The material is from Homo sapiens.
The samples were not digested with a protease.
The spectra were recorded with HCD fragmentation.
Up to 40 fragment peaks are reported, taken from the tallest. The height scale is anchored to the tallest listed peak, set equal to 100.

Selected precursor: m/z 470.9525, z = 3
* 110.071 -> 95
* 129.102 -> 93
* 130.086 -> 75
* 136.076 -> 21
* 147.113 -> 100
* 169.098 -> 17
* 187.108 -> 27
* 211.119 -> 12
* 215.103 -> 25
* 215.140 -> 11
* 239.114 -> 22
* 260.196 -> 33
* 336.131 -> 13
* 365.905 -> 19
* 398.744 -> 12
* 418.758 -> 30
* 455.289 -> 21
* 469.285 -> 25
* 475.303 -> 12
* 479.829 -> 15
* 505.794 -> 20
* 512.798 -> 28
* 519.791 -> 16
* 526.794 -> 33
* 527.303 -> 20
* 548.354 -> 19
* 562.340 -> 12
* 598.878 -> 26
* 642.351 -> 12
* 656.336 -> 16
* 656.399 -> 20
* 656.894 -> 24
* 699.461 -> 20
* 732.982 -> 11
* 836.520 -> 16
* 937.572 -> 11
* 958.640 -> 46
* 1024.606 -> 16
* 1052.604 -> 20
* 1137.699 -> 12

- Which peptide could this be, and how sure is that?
  VDTHSKRTLLIK
Match confidence: confident, 99%

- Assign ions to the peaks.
  147.11 = y1, 110.07 = Imm-H, 129.10 = y1-H2O, 130.09 = y1-NH3, 958.64 = y8, 260.20 = y2, 187.11 = a2, 598.88 = y10++, 215.10 = b2, 656.89 = y11++ 13C, 239.11 = internal TH, 656.40 = y11++, 548.35 = y9++, 365.91 = y9+++, 519.79 = b9++, 479.83 = y8++, 211.12 = internal TH-CO, 215.14 = internal TL